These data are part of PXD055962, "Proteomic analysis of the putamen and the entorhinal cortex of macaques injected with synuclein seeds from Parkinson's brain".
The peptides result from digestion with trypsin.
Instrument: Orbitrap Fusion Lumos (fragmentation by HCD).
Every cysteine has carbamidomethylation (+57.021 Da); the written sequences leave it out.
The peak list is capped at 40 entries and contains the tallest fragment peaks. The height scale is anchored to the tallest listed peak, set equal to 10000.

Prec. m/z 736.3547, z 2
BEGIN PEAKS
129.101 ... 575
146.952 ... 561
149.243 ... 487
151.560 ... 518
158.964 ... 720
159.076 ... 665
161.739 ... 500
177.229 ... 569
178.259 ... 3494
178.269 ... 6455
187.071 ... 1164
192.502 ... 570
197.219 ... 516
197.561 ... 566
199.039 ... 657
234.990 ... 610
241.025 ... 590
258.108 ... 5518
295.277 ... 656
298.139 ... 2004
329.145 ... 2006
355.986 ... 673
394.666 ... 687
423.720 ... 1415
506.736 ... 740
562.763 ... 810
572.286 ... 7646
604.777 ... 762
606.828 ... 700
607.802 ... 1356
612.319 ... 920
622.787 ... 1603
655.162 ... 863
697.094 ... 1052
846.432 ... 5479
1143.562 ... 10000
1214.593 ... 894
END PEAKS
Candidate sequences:
- DAAAPAEPHAQHTR (90%)
Mods: none | Formula: C61H94N22O21 | Matched intensity: 60% | Backbone bonds with an ion: 5 of 13 | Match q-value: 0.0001 | Source protein: Wolframin (WFS1, A0A8I5NSY6) | Residues: 56-69 | Neutral mass: 1470.695 Da
Fragment matches:
| m/z | ion |
|---|---|
| 1143.56 | y10 |
| 572.29 | y10++ |
| 258.11 | b3 |
| 846.43 | y7 |
| 329.15 | b4 |
| 298.14 | internal PAE |
| 423.72 | y7++ |
| 607.80 | y11++ |
| 187.07 | b2 |
| 612.32 | y5 |
| 1214.59 | y11 |
| 159.08 | a2 |